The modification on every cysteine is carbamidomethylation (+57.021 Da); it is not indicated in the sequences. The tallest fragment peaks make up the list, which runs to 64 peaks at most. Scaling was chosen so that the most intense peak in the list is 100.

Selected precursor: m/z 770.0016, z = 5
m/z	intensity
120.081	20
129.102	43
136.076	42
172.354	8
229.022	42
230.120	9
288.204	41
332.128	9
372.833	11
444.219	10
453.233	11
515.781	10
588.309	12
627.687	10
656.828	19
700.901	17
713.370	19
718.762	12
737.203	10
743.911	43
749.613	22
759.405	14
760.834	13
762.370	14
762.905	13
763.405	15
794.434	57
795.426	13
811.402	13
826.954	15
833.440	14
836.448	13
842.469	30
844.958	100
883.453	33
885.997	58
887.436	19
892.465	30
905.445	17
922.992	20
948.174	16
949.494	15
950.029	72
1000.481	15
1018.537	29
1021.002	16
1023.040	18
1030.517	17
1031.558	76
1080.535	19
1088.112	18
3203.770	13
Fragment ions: 288.204 y2, 588.309 y5, 743.911 y13^2+, 794.434 y14^2+, 844.958 y15^2+, 922.992 y17^2+, 656.828 b12^2+, 713.370 b13^2+, 762.905 b14^2+, 892.465 b17^2+, 836.448 y15-NH3^2+, 1023.040 y19-H2O^2+, 883.453 b17-H2O^2+, 1021.002 b20-H2O^2+, 120.081 imm(F), 136.076 imm(Y), 763.405 b14^2+ M+1
Assignment: KLATPTYGDLN[+0.9840]HLVSATMSGVTTSLRFPGQLNADLR [30%]

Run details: The sample derives from Homo sapiens. Sample details: material: frontal cortex; clinical group: Alzheimer's disease. The proteins had been digested by Lys-N. These are HCD spectra acquired on Orbitrap Eclipse.